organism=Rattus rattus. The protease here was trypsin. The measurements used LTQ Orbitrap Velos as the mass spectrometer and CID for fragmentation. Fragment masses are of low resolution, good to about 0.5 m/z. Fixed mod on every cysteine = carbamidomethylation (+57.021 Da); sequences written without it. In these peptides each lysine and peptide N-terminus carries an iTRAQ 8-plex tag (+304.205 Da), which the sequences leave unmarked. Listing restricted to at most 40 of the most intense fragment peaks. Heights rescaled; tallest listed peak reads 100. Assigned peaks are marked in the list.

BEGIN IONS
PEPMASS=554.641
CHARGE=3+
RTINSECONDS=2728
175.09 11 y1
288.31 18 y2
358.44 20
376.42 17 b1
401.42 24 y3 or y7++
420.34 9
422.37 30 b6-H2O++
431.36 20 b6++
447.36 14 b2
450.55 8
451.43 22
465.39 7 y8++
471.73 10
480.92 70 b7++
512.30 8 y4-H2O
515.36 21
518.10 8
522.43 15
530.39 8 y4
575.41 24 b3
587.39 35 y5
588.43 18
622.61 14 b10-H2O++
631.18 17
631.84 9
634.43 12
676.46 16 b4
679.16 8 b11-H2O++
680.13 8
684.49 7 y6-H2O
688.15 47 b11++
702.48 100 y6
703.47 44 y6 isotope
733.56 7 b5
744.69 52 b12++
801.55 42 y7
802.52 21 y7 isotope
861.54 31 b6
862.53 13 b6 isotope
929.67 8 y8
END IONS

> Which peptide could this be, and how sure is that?
AAQTGQVDGELIR
ID confidence: firm

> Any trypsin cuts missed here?
Count: 0.

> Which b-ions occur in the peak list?
b1, b2, b3, b4, b5, b6, b7, b11 and b12.

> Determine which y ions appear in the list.
y1, y2, y4, y5, y6, y7 and y8.